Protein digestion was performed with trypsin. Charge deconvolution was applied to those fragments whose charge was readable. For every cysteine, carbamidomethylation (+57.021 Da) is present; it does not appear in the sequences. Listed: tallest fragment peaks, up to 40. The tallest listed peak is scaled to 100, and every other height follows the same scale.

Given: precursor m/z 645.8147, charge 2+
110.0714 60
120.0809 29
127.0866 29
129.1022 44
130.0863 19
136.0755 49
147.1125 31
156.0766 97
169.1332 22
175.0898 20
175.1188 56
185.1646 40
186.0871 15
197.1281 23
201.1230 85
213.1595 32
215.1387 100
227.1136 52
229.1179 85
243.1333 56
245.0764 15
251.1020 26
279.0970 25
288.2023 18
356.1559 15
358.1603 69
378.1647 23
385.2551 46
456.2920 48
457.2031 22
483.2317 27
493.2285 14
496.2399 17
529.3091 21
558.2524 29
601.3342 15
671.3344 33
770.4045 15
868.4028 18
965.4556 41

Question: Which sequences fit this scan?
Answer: LEDYVLTTEAH 0.99

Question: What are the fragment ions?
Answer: imm H at 110.07; imm Y at 136.08; y1 at 156.08; int. VL-CO at 185.16; int. VL at 213.16; a2 at 215.14; y2 at 227.11; b2 at 243.13; int. ED at 245.08; int. DY-CO at 251.10; int. DY at 279.10; y3 at 356.16; b3 at 358.16; int. DYV at 378.16; y4 at 457.20; y5 at 558.25; y6 at 671.33; y7 at 770.40

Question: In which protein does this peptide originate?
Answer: alpha-1,2-Mannosidase (LOC118277199, A0A9R0DGD9, Spodoptera frugiperda), residues 465 to 475; it is shared, with other genes numbering 2.